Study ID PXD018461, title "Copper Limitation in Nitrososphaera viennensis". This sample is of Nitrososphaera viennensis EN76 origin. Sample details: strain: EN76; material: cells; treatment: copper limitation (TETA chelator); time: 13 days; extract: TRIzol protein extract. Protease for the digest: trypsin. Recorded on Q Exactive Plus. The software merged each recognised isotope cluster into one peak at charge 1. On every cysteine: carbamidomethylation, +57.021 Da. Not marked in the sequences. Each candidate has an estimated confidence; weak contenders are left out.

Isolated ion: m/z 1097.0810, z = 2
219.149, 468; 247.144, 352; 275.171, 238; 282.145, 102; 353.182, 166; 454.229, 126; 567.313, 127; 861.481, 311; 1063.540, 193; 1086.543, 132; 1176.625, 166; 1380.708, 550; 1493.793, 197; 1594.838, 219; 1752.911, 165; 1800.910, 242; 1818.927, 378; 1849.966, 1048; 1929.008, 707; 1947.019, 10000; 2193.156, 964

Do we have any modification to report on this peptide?
No, none to report.

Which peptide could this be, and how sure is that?
* FVPPSATLGFISDRTSLEGAK, probability 99%

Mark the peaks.
219.149	a2
247.144	b2
275.171	y3
282.145	int PPS
353.182	int PPSA
454.229	int PPSAT
567.313	int PPSATL
861.481	y8
1063.540	y10
1176.625	y11
1380.708	y13
1493.793	y14
1594.838	y15
1752.911	y17
1849.966	y18
1929.008	y19-H2O
1947.019	y19
2193.156	precursor

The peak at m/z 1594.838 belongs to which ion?
The m/z 1594.838 peak is y15, meaning the last 15 residues (TLGFISDRTSLEGAK), charge 1+.

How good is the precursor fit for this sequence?
The computed m/z is 1097.0811; the error is therefore -0.1 ppm.